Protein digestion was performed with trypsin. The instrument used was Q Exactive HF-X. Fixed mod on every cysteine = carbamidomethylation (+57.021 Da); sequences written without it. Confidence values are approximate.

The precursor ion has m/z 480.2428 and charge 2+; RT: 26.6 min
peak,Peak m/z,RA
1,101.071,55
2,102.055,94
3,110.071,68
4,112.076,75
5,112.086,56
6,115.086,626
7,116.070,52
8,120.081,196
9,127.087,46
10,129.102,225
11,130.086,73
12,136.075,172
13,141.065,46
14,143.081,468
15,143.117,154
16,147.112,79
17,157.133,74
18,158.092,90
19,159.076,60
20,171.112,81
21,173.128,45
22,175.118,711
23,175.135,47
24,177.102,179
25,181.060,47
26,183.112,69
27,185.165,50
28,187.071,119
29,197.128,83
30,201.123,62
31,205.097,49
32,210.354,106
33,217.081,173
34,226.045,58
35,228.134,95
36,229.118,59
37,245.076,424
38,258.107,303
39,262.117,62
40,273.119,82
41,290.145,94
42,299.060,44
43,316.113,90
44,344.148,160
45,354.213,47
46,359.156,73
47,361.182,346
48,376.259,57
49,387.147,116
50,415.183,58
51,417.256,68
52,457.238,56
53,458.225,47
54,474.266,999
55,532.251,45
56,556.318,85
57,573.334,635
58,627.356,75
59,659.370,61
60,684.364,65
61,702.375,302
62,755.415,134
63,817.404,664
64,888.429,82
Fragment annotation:
y1	175.118
y2	290.145
y3	361.182
y4	474.266
y5	573.334
y6	702.375
y7	817.404
b2	143.081
b3	258.107
b4	387.147
y1-NH3	158.092
y2-NH3	273.119
y4-NH3	457.238
y6-H2O	684.364
a2	115.086
a4	359.156
int AD-CO	159.076
int AD	187.071
int EV-CO	201.123
int DE-CO	217.081
int EV	229.118
int DE	245.076
int ADE	316.113
int ADEV	415.183
immonium E	102.055
immonium R-NH3	112.086
Best hit: AADEVLADR (confidence 99%)
Modified residues: none
Elemental formula: C39H66N12O16
Backbone bonds with an ion: 7 of 8
Order not shown by the fragments: none